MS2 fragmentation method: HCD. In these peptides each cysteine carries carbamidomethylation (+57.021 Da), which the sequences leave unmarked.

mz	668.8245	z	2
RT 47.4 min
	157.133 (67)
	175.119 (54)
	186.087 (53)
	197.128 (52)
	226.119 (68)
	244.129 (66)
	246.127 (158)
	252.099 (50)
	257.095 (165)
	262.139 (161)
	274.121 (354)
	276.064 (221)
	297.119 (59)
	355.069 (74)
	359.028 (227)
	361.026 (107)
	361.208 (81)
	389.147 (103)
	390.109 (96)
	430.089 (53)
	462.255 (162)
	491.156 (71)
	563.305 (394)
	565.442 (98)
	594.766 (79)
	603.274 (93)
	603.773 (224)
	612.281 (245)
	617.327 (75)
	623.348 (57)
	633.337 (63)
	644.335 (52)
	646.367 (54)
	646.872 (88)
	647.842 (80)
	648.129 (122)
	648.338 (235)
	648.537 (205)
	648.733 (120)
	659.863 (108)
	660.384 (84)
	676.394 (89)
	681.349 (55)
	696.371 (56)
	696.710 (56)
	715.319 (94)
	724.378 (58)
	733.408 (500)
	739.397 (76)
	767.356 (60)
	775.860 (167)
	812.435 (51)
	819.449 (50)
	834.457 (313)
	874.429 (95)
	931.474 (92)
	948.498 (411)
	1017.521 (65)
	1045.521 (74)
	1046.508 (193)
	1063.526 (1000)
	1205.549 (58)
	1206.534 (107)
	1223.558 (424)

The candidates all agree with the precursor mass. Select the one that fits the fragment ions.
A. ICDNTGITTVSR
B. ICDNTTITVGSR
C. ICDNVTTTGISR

A fits best. b and y ions matched in the spectrum: 11 for A, 9 for B and 8 for C.

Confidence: 90%
Explained peaks: y10 (1063.526); y7 (733.408); y11 (1223.558); y9 (948.498); y5 (563.305); b2 (274.121); y8 (834.457); y11^2 (612.281); y11-NH3^2 (603.773); CD internal (276.064); y10-NH3 (1046.508); y4 (462.255); a2 (246.127); y11-NH3 (1206.534); b3 (389.147); y11-H2O^2 (603.274); y9-NH3 (931.474); y6 (676.394); y10-H2O (1045.521); y11-H2O (1205.549); y1 (175.119)